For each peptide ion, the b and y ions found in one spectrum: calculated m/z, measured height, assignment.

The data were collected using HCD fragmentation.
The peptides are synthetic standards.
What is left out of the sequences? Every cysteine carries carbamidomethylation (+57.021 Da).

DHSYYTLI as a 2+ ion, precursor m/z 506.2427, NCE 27
132.102:1.000 [y1]
245.186:0.351 [y2]
253.093:0.156 [b2]
340.125:0.130 [b3]
346.234:0.013 [y3]
384.153:0.065 [b6^2]
503.188:0.182 [b4]
666.252:0.364 [b5]
767.299:0.831 [b6]
880.384:0.325 [b7]

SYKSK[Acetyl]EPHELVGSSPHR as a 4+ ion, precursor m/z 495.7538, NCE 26
175.119:0.030 [y1]
205.119:0.170 [y3^2]
248.635:0.050 [y4^2]
251.103:0.030 [b2]
292.151:0.020 [y5^2]
312.178:0.040 [y2]
320.662:0.030 [y6^2]
370.196:0.010 [y7^2]
405.879:0.090 [y11^3]
409.231:0.330 [y3]
491.259:0.220 [y9^2]
496.263:1.000 [y4]
500.248:0.030 [b8^2]
505.595:0.010 [y13^3]
534.606:0.060 [y14^3]
559.789:0.020 [y10^2]
564.770:0.070 [b9^2]
577.304:0.150 [y15^3]
583.295:0.030 [y5]
608.315:0.050 [y11^2]
621.312:0.180 [b10^2]
640.316:0.110 [y6]
670.846:0.080 [b11^2]
699.357:0.120 [b12^2]
739.385:0.040 [y7]
742.873:0.080 [b13^2]
765.378:0.050 [b6]
786.389:0.030 [b14^2]

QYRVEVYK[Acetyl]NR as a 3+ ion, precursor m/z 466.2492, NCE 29
175.119:0.110 [y1]
230.137:0.020 [y3^2]
289.162:0.260 [y2]
311.669:0.190 [y4^2]
338.674:0.030 [b5^2]
361.203:0.030 [y5^2]
448.230:0.020 [b3]
459.267:0.780 [y3]
547.299:0.010 [b4]
553.309:0.140 [y8^2]
622.331:1.000 [y4]
634.841:0.310 [y9^2]
676.341:0.210 [b5]
721.399:0.200 [y5]
775.410:0.090 [b6]
850.442:0.050 [y6]
938.473:0.120 [b7]
949.510:0.020 [y7]

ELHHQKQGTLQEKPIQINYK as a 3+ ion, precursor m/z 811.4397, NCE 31
147.113:0.120 [y1]
310.176:0.160 [y2]
380.193:0.480 [b3]
424.219:0.240 [y3]
517.252:0.120 [b4]
537.303:0.160 [y4]
586.812:0.080 [b10^2]
645.310:0.120 [b5]
650.841:0.080 [b11^2]
665.362:0.080 [y5]
687.393:0.080 [y11^2]
715.363:0.080 [b12^2]
779.410:0.240 [b13^2]
875.499:1.000 [y7]
884.479:0.080 [b15^2]
894.504:0.120 [y15^2]
948.508:0.080 [b16^2]
958.534:0.120 [y16^2]
1003.594:0.200 [y8]
1005.050:0.080 [b17^2]
1027.063:0.280 [y17^2]
1062.071:0.080 [b18^2]
1132.636:0.160 [y9]
1172.617:0.040 [b10]
1260.695:0.080 [y10]

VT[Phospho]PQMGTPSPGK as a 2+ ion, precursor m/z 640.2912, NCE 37
147.113:0.260 [y1]
204.134:0.150 [y2]
281.090:0.070 [b2]
301.187:1.000 [y3]
388.219:0.100 [y4]
485.272:0.610 [y5]
500.250:0.220 [y10^2]
586.320:0.080 [y6]
643.341:0.380 [y7]
774.381:0.960 [y8]
902.440:0.370 [y9]
999.493:0.230 [y10]